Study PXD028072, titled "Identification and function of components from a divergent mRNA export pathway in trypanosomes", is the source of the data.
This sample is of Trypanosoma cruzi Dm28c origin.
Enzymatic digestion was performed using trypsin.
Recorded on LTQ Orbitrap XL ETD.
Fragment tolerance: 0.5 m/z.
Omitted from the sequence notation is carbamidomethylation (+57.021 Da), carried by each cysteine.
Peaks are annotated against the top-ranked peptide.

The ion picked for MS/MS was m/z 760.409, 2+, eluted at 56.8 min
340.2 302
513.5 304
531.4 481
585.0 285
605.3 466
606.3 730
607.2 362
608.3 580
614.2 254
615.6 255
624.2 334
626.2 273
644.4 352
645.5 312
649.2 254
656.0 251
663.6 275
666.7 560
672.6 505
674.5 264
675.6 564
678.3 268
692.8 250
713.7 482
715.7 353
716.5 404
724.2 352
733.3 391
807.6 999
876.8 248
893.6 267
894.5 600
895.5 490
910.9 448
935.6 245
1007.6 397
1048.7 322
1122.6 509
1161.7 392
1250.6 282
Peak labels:
531.4	y4
644.4	y5 +I
807.6	y6 +Y
894.5	y7 +S
1007.6	y8 +L
1122.6	y9 +D
1250.6	y11 +GA
675.6	y12++ +V
513.5	b6
626.2	y11++ or b7
Call: GIVGADLSYIQEVR - very high
Theoretical neutral mass: 1518.8042 Da
Cleavages seen: 8 of 13
Observed mass: 1518.803 Da
Residues the ladder does not order: G1-I2, G4-A5, Q11-R14